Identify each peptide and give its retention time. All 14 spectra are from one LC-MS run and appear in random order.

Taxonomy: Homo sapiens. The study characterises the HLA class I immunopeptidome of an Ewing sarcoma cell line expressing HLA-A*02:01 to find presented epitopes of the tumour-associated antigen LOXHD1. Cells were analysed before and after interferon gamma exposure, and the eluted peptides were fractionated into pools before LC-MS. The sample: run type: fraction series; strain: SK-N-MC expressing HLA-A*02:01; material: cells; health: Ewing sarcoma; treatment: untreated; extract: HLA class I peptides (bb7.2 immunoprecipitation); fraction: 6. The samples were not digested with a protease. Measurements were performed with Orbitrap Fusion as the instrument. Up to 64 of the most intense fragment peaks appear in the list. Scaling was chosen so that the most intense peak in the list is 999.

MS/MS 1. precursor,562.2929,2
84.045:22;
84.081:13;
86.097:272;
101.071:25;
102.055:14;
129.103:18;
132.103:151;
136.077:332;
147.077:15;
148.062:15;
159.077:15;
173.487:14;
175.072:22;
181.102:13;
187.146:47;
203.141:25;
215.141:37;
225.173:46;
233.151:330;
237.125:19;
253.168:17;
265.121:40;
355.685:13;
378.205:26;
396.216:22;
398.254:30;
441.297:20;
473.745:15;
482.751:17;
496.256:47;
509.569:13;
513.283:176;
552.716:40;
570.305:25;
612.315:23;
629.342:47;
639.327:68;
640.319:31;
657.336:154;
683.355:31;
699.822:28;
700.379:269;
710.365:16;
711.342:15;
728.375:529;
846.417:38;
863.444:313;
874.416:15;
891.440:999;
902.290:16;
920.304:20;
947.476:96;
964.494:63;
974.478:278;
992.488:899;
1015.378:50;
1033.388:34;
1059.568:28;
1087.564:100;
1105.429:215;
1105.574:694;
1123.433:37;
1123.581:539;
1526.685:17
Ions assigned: 84.045 = immonium Q-17; 86.097 = immonium L/I; 101.071 = immonium Q; 132.103 = y1; 136.077 = immonium Y; 159.077 = int SA; 215.141 = y2-18; 233.151 = y2; 237.125 = int YT-28; 253.168 = b2-17; 265.121 = int YT; 355.685 = b7-18^2; 378.205 = y3-18; 396.216 = y3; 398.254 = b3; 496.256 = b4-17; 513.283 = b4; 570.305 = b5; 629.342 = a6; 639.327 = b6-18; 657.336 = b6; 700.379 = a7; 710.365 = b7-18; 711.342 = b7-17; 728.375 = b7; 863.444 = a8; 874.416 = b8-17; 891.440 = b8; 964.494 = a9; 974.478 = b9-18; 992.488 = b9; 1123.581 = p
ID: RLQDGSAYTI (prob. 99%)
Retention time: 48.4 min

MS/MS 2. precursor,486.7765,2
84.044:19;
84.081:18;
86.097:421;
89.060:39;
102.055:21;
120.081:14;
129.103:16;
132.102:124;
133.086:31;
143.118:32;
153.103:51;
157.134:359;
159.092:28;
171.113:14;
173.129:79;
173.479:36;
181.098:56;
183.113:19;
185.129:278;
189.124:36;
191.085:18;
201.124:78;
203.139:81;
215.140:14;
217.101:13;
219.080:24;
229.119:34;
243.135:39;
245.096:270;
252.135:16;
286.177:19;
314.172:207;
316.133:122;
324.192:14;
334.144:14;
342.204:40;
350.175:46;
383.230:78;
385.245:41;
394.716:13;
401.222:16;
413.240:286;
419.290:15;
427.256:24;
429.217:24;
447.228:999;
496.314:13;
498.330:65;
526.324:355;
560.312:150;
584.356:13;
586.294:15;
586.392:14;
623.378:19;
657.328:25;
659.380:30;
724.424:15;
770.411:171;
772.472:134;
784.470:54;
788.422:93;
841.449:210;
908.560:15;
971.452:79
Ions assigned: 84.044 = immonium E-18; 86.097 = immonium L/I; 102.055 = immonium E; 132.102 = y1; 157.134 = a2; 185.129 = b2; 191.085 = int M(ox)A-28; 201.124 = int EV-28; 203.139 = y2; 215.140 = int LE-28; 217.101 = int PM(ox)-28; 219.080 = int M(ox)A; 229.119 = int EV; 243.135 = int LE; 245.096 = int PM(ox); 286.177 = a3; 314.172 = b3; 316.133 = int PM(ox)A; 324.192 = int LEV-18; 342.204 = int LEV; 350.175 = y3; 383.230 = y4-64; 385.245 = a4; 413.240 = b4; 429.217 = y4-18; 447.228 = y4; 496.314 = y5-64; 498.330 = a5; 526.324 = b5; 560.312 = y5; 623.378 = b6; 659.380 = y6; 724.424 = y7-64; 770.411 = b7; 788.422 = y7; 841.449 = b8
ID: ALEVIPM(ox)AL (prob. 99%)
Retention time: 87.8 min

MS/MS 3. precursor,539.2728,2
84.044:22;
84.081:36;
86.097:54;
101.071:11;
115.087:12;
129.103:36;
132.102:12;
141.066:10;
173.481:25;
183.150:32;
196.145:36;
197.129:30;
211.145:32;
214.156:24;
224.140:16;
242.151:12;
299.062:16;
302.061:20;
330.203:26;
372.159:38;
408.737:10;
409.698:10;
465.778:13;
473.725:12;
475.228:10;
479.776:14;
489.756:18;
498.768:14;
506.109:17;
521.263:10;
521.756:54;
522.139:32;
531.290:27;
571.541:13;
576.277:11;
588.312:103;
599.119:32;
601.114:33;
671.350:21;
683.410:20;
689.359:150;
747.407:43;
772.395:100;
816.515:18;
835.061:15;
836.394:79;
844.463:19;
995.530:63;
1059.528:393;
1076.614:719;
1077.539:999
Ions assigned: 84.044 = immonium E-18; 86.097 = immonium L/I; 101.071 = a1; 132.102 = y1; 214.156 = a2; 224.140 = b2-18; 242.151 = b2; 372.159 = b3-17; 409.698 = y8-18^2; 473.725 = b9^2; 531.290 = y5; 588.312 = y6; 671.350 = y7-18; 689.359 = y7; 772.395 = y8-64; 836.394 = y8; 1077.539 = p
ID: QLM(ox)TGGREGL (prob. 99%)
Retention time: 32.9 min

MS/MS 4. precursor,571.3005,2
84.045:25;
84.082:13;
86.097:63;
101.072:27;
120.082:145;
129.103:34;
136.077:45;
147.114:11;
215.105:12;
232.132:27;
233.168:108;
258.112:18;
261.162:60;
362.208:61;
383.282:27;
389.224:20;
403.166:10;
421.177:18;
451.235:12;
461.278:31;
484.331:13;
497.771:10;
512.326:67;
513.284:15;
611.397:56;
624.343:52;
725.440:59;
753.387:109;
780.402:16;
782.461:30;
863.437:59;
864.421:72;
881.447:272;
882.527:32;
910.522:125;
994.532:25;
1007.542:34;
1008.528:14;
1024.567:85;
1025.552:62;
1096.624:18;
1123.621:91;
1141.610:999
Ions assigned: 84.045 = immonium E-18; 84.082 = immonium K-17; 86.097 = immonium L/I; 101.072 = immonium Q; 120.082 = immonium F; 129.103 = y1-18; 136.077 = immonium Y; 147.114 = y1; 233.168 = a2; 261.162 = b2; 362.208 = y3; 389.224 = b3; 403.166 = int QEY-18; 421.177 = int QEY; 461.278 = y4; 497.771 = y8^2; 624.343 = y5; 753.387 = y6; 780.402 = b6; 863.437 = b7-18; 864.421 = b7-17; 881.447 = b7; 994.532 = y8; 1141.610 = p
ID: FLQEYVTNK (prob. 99%)
Likely also present: RLIEVNGQNV, charge 2, m/z 571.32; its peaks: 232.132 = y2; 383.282 = b3; 512.326 = b4; 611.397 = b5; 725.440 = b6; 782.461 = b7; 910.522 = b8; 1024.567 = b9
Retention time: 49.1 min

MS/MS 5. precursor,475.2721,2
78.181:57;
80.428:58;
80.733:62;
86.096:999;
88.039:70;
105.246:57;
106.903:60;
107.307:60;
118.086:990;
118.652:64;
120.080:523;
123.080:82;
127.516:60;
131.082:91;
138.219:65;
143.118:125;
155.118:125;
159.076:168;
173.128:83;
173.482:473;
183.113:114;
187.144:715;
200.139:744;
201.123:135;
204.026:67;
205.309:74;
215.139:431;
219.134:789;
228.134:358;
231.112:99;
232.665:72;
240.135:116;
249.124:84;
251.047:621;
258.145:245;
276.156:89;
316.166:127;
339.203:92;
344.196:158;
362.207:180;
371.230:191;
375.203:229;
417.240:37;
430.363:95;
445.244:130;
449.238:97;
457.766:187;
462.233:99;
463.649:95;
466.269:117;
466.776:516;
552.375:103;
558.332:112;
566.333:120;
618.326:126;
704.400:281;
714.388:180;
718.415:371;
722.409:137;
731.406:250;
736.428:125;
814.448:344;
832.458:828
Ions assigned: 86.096 = immonium L/I; 118.086 = y1; 120.080 = immonium F; 187.144 = int LT-28; 200.139 = a2; 201.123 = y2-18; 215.139 = int LT; 219.134 = y2; 228.134 = b2; 371.230 = y4-18; 375.203 = b3; 462.233 = b4; 466.269 = p-18^2; 618.326 = b6; 704.400 = y7-18; 714.388 = b7-17; 722.409 = y7; 731.406 = b7; 814.448 = b8-18; 832.458 = b8
ID: NLFSVGLTV (prob. 99%)
Retention time: 102.0 min

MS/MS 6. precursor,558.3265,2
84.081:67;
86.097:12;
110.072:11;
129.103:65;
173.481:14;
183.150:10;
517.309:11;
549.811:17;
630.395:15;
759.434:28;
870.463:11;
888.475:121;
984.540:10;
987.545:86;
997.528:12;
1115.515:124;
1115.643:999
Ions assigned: 84.081 = immonium K-17; 86.097 = immonium L/I; 517.309 = y4; 549.811 = p-17^2; 630.395 = y5; 759.434 = y6; 870.463 = y7-18; 888.475 = y7; 984.540 = b8; 987.545 = y8; 1115.643 = p
ID: KVEELTRQL (prob. 99%)
Retention time: 37.9 min

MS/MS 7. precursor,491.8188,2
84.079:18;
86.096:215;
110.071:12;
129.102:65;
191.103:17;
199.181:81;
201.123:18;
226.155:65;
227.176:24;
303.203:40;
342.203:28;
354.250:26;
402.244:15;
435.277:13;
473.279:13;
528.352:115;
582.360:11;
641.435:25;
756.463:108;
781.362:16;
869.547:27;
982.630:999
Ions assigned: 86.096 = immonium L/I; 199.181 = a2; 227.176 = b2; 303.203 = y3; 342.203 = b3; 354.250 = int PKK; 435.277 = y8^2; 528.352 = y5; 641.435 = y6; 756.463 = y7; 869.547 = y8; 982.630 = p
ID: IIDIPKKGV (prob. 99%)
Retention time: 39.1 min

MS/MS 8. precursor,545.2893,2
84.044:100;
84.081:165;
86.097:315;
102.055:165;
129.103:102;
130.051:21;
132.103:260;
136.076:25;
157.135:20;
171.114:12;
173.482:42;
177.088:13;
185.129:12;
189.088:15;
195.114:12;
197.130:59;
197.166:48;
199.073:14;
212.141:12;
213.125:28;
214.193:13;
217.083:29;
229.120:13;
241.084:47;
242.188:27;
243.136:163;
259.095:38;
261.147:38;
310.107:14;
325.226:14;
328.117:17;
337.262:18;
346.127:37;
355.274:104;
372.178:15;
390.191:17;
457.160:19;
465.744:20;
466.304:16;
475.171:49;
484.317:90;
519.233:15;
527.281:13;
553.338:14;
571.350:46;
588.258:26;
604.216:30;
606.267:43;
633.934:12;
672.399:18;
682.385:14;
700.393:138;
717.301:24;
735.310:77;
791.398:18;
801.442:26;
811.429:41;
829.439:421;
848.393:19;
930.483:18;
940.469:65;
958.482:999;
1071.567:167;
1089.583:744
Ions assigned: 84.044 = immonium E-18; 84.081 = immonium K-17; 86.097 = immonium L/I; 102.055 = immonium E; 132.103 = y1; 189.088 = int ES-28; 199.073 = int ES-18; 214.193 = a2; 217.083 = int ES; 241.084 = int EE-18; 242.188 = b2; 243.136 = y2-18; 259.095 = int EE; 261.147 = y2; 328.117 = int ESE-18; 337.262 = b3-18; 346.127 = int ESE; 355.274 = b3; 372.178 = y3-18; 390.191 = y3; 466.304 = b4-18; 475.171 = int ESEE; 484.317 = b4; 519.233 = y4; 553.338 = b5-18; 571.350 = b5; 588.258 = y5-18; 606.267 = y5; 672.399 = a6; 682.385 = b6-18; 700.393 = b6; 717.301 = y6-18; 735.310 = y6; 801.442 = a7; 811.429 = b7-18; 829.439 = b7; 848.393 = y7; 930.483 = a8; 940.469 = b8-18; 958.482 = b8; 1089.583 = p
ID: KIIESEEEL (prob. 99%)
Retention time: 46.6 min

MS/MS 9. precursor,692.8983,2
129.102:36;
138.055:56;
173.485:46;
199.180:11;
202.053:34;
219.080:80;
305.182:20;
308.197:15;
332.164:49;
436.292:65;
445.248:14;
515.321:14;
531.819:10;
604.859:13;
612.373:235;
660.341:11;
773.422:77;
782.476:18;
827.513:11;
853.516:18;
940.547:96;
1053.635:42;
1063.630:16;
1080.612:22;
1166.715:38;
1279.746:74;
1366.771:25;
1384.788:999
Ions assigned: 219.080 = b2; 305.182 = y3; 308.197 = int LPP; 332.164 = b3; 436.292 = int PPLK; 445.248 = b4; 515.321 = y5; 604.859 = b12^2; 612.373 = y6; 660.341 = b7; 773.422 = b8; 782.476 = y8; 853.516 = y9; 940.547 = y10; 1053.635 = y11; 1080.612 = b11; 1166.715 = y12; 1279.746 = b13; 1384.788 = p
ID: AM(ox)LISAGLPPLKAS (prob. 99%)
Retention time: 71.3 min

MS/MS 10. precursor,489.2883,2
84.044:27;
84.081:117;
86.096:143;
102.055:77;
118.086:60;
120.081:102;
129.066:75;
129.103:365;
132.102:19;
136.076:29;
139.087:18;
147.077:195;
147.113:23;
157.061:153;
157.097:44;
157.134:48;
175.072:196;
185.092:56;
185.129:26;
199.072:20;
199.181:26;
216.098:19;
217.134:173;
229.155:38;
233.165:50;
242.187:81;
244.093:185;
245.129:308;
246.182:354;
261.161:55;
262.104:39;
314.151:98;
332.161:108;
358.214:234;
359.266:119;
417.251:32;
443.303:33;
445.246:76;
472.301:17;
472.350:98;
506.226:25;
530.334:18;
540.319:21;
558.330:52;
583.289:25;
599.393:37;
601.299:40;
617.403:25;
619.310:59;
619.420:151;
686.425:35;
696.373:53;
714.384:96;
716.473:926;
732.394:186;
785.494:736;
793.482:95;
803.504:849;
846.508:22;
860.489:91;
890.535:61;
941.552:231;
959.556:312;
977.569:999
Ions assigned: 84.081 = immonium K-17; 86.096 = immonium L/I; 118.086 = y1; 120.081 = immonium F; 147.077 = a2; 157.061 = b2-18; 157.097 = int SP-28; 175.072 = b2; 185.092 = int SP; 217.134 = int PF-28; 229.155 = y2-17; 233.165 = int FI-28; 242.187 = int IK; 244.093 = b3-18; 245.129 = int PF; 246.182 = y2; 261.161 = int FI; 262.104 = b3; 314.151 = int SPF-18; 332.161 = int SPF; 358.214 = int PFI; 359.266 = y3; 445.246 = int SPFI; 472.350 = y4; 506.226 = b5; 599.393 = int PFIIK; 601.299 = b6-18; 619.310 = b6; 619.420 = y5; 714.384 = b7-18; 716.473 = y6; 732.394 = b7; 785.494 = y7-18; 803.504 = y7; 860.489 = b8; 890.535 = y8; 977.569 = p
ID: SSSPFIIKV (prob. 99%)
Retention time: 70.7 min

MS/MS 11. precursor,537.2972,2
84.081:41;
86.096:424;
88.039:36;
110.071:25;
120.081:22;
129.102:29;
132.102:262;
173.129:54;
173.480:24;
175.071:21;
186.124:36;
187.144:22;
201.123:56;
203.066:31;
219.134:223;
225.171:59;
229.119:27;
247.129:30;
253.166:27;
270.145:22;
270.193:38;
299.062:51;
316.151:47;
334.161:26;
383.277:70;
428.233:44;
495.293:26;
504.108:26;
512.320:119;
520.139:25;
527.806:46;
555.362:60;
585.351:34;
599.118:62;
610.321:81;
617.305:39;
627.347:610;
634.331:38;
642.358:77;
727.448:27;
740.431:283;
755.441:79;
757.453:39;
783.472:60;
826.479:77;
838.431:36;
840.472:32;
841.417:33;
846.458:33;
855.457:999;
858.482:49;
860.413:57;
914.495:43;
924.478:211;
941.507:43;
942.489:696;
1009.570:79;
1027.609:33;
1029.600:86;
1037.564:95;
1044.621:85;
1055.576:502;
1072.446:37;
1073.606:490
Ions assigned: 86.096 = immonium L/I; 88.039 = immonium D; 132.102 = y1; 175.071 = int DS-28; 201.123 = y2-18; 203.066 = int DS; 219.134 = y2; 229.119 = int DL; 253.166 = b2-17; 270.193 = b2; 316.151 = y3-18; 334.161 = y3; 383.277 = b3; 428.233 = b7^2; 495.293 = b4-17; 512.320 = b4; 610.321 = b5-17; 627.347 = b5; 740.431 = b6; 838.431 = b7-17; 855.457 = b7; 914.495 = a8; 924.478 = b8-18; 942.489 = b8
ID: RILEDLDSL (prob. 99%)
Retention time: 76.4 min

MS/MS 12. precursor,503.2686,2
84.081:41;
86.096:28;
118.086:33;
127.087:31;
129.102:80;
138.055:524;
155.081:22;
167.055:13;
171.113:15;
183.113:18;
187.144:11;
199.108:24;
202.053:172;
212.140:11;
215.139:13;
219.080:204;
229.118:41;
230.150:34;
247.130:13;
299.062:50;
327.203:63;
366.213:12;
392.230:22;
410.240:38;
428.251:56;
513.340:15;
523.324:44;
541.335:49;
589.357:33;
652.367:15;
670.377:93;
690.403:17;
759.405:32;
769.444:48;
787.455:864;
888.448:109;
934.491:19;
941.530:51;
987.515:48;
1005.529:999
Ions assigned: 84.081 = immonium K-17; 86.096 = immonium L/I; 118.086 = y1; 155.081 = b2-64; 219.080 = b2; 229.118 = y2-18; 247.130 = y2; 327.203 = int PTK; 428.251 = int PTKT; 541.335 = int PTKTI; 589.357 = y5; 670.377 = int PTKTIE; 690.403 = y6; 759.405 = b7; 769.444 = y7-18; 787.455 = y7; 888.448 = b8; 934.491 = y8; 1005.529 = p
ID: AM(ox)PTKTIEV (prob. 99%)
Retention time: 34.7 min

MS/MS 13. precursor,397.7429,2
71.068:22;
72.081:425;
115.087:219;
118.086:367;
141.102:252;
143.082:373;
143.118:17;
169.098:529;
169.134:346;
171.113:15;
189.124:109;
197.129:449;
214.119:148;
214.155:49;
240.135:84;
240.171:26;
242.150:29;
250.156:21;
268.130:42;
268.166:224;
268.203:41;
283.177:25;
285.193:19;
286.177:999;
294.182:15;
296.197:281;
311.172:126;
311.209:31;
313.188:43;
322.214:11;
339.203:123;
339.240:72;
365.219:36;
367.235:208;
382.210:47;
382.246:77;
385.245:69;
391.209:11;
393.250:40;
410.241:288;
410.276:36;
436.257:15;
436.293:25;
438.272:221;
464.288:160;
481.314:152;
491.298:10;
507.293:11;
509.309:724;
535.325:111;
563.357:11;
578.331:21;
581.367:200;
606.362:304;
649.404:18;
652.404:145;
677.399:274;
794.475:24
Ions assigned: 72.081 = immonium V; 115.087 = a2; 118.086 = y1; 141.102 = int AP-28; 143.082 = b2; 169.098 = int AP; 169.134 = int PV-28; 171.113 = y2-18; 189.124 = y2; 197.129 = int PV; 214.119 = b3; 240.135 = int AAP; 268.166 = y3-18; 283.177 = a4; 286.177 = y3; 296.197 = int PVV; 311.172 = b4; 339.203 = int AAPV; 367.235 = y4-18; 382.246 = a5; 385.245 = y4; 393.250 = int PVVP; 410.241 = b5; 464.288 = int PVVPA; 481.314 = a6; 491.298 = b6-18; 509.309 = b6; 581.367 = y6; 606.362 = b7; 649.404 = a8; 652.404 = y7; 677.399 = b8; 794.475 = p
ID: AAAPVVPAV (prob. 99%)
Retention time: 61.9 min

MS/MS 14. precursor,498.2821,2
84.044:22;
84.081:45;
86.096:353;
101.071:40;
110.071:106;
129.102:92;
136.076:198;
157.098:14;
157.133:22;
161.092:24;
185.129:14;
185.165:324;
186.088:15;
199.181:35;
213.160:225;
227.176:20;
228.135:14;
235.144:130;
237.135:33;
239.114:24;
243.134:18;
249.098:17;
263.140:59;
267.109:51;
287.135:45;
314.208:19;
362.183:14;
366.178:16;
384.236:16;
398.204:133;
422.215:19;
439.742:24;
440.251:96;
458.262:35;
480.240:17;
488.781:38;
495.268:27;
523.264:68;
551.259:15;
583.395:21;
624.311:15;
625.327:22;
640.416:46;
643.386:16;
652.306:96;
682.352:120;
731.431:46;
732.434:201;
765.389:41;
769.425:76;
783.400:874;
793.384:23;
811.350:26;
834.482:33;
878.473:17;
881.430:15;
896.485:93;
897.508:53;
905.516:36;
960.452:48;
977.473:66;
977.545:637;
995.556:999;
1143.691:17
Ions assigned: 84.044 = immonium E-18; 86.096 = immonium L/I; 101.071 = immonium Q; 110.071 = immonium H; 185.165 = a2; 213.160 = b2; 243.134 = y2-18; 287.135 = int TGQ; 314.208 = b3; 366.178 = int VHE; 398.204 = y3; 422.215 = int GQVH; 439.742 = y8-18^2; 625.327 = y5; 682.352 = y6; 765.389 = y7-18; 783.400 = y7; 878.473 = y8-18; 896.485 = y8; 995.556 = p
ID: VLTGQVHEL (prob. 99%)
Retention time: 45.1 min